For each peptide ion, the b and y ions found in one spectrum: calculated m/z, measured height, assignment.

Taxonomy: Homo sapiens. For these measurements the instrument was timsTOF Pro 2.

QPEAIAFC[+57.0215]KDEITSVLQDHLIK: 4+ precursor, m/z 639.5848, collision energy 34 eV
313.187	100	y5^2
510.340	55	y4
523.260	73	b9^2
539.282	80	b5
577.332	67	y10^2
625.367	86	y5
757.388	44	b7

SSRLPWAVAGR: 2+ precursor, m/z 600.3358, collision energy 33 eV
444.257	40	b4
473.283	57	y5
756.415	81	y7
798.426	100	b7
869.499	71	y8

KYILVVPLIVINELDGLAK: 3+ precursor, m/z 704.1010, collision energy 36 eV
331.234	11	y3
388.255	75	y4
405.250	12	b3
407.265	22	b7^2
486.772	12	y9^2
503.282	64	y5
518.334	5	b4
520.349	28	b9^2
536.306	21	y10^2
569.884	21	b10^2
616.366	38	y6
617.402	69	b5
716.471	100	b6
745.409	66	y7
747.968	28	b13^2
813.523	19	b7
859.452	92	y8
926.607	71	b8
972.536	21	y9
1039.691	7	b9
1071.604	32	y10
1138.760	29	b10
1184.688	9	y11
1251.844	6	b11
1297.773	10	y12
1394.825	22	y13

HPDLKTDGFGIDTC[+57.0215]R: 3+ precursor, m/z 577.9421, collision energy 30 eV
235.119	11	b2
350.146	17	b3
404.203	43	b7^2
434.703	34	y7^2
436.197	63	y3
463.213	18	y8^2
463.230	22	b4
534.759	31	b10^2
551.224	36	y4
591.301	31	b11^2
591.325	35	b5
635.298	25	y11^2
664.308	8	y5
691.840	36	y12^2
692.373	36	b6
699.338	48	b13^2
721.330	35	y6
797.880	7	y14^2
807.400	34	b7
864.421	20	b8
868.398	25	y7
925.420	100	y8
1011.489	15	b9
1040.447	38	y9
1068.511	20	b10
1141.494	38	y10
1269.589	35	y11
1382.673	15	y12
1497.700	28	y13

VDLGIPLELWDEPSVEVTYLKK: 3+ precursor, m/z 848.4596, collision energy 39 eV
328.187	41	b3
385.208	55	b4
388.292	100	y3
490.295	35	y8^2
551.355	41	y4
582.337	47	y10^2
652.403	24	y5
751.471	24	y6
880.514	41	y7
918.475	40	y15^2
1023.543	38	y17^2
1108.596	13	y19^2
1163.667	23	y10
1165.138	47	y20^2
1222.652	20	y21^2
1292.710	9	y11
1407.737	27	y12

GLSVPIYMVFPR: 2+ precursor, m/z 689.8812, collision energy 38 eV
258.145	20	b3
419.240	26	y3
518.309	10	y4
649.349	18	y5
812.412	24	y6
925.496	8	y7
1022.549	100	y8
1121.618	29	y9
1208.650	10	y10

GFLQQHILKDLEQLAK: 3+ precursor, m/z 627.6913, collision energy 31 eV
331.234	77	y3
446.240	15	b4
459.293	36	y4
588.335	30	y5
590.827	41	b10^2
782.446	57	y13^2
816.446	12	y7
824.441	100	b7
838.988	58	y14^2
1057.625	28	y9
1170.709	53	y10

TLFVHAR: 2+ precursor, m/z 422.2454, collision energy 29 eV
246.156	19	y2
383.215	75	y3
482.283	51	y4
629.352	100	y5
742.436	31	y6

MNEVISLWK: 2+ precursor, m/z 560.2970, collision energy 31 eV
333.192	100	y2
375.133	57	b3
446.276	29	y3
533.308	75	y4
646.392	89	y5
745.461	84	y6
874.503	12	y7
988.546	21	y8

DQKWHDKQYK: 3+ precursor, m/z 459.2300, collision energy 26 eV
310.176	63	y2
409.711	26	y6^2
469.728	100	b7^2
533.757	46	b8^2
558.267	6	b4
566.799	23	y8^2
681.357	24	y5
818.416	19	y6
1004.495	15	y7

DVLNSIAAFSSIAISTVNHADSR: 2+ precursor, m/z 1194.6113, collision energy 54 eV
328.187	59	b3
442.230	63	b4
529.262	28	b5
585.274	100	y5
642.346	46	b6
699.317	63	y6
713.383	35	b7
784.420	14	b8
798.385	85	y7
899.433	59	y8
931.488	65	b9
986.465	29	y9
1099.549	42	y10
1170.586	40	y11
1283.670	55	y12
1289.674	29	b13
1457.734	26	y14
1604.803	32	y15
1675.840	17	y16

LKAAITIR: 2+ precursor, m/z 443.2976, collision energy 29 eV
288.203	26	y2
313.223	33	b3
389.251	18	y3
502.335	39	y4
573.372	67	y5
644.409	100	y6
772.504	20	y7